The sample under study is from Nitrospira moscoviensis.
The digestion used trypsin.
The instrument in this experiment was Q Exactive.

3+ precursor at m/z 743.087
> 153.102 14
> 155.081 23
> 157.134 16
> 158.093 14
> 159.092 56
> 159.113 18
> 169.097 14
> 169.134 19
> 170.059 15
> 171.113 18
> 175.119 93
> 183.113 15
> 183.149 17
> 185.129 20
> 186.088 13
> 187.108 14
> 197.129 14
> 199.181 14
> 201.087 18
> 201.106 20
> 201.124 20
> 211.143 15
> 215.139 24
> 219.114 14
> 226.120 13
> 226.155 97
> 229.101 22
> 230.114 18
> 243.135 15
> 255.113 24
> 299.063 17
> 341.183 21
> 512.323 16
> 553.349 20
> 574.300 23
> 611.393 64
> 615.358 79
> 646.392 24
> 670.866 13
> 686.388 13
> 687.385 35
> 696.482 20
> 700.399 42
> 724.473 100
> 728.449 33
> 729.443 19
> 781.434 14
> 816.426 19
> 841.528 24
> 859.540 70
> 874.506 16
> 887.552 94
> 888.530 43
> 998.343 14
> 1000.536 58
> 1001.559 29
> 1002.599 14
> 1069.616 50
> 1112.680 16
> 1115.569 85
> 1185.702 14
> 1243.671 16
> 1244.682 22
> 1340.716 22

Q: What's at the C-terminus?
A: Arginine, written R.

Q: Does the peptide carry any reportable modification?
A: No, none.

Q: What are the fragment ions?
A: 724.47 = b6 | 887.55 = b7 | 175.12 = y1 | 1115.57 = y10 | 859.54 = a7 | 611.39 = b5 | 1000.54 = y9 | 687.39 = y6 | 574.30 = y5 | 1340.72 = y12 | 1244.68 = y11 M+1 | 341.18 = internal PKD | 696.48 = a6 | 816.43 = y7 | 1243.67 = y11 | 1112.68 = b9 | 512.32 = b4 | 158.09 = y1-NH3 | 670.87 = y12²⁺

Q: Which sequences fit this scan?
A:
1. RIEIVLYPKDLAEIVNADR [99%]